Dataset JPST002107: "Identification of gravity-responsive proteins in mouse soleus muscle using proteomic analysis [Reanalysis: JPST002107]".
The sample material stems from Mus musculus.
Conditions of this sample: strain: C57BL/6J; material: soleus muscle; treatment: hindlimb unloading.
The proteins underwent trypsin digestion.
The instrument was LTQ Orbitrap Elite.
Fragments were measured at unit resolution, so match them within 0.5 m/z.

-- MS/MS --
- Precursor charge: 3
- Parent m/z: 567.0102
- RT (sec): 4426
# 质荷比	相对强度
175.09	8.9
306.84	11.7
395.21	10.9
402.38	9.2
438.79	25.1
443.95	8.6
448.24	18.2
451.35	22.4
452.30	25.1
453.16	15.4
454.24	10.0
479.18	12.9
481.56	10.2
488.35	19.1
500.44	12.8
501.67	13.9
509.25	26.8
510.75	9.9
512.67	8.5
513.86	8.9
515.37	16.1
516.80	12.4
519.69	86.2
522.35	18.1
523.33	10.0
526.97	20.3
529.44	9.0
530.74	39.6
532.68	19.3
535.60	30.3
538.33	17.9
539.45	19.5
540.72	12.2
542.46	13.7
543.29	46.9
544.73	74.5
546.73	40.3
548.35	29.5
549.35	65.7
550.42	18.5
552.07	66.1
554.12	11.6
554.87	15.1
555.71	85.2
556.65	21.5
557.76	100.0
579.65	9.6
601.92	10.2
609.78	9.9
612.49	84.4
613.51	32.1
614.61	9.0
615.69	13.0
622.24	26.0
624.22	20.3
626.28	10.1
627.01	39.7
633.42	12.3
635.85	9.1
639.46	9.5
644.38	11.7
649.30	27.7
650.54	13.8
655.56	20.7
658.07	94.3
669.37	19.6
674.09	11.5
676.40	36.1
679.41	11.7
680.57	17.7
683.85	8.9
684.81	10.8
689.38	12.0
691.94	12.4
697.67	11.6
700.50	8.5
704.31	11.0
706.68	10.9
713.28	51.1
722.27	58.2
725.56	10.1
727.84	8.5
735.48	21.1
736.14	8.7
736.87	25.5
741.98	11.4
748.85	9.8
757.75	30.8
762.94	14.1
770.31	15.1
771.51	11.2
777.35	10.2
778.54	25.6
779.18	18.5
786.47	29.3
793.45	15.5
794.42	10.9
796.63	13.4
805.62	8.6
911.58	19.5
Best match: (cam)-KFDIKVDAIPLLAAK
Confidence: 50%
Runners-up: K(cam)FDIKVDAIPLLAAK [35%]; other [15%]
The site of the modification is ambiguous.
Protein: Nebulin (Neb, A0A571BF58)
Fragment assignments (top candidate): {"402.38": "y4", "448.24": "b3", "452.30": "b7^2", "515.37": "y5", "543.29": "b4-H2O", "544.73": "b9^2", "612.49": "y6", "613.51": "y6+i", "689.38": "b5", "725.56": "y7", "757.75": "y14^2", "796.63": "y8", "911.58": "y9"}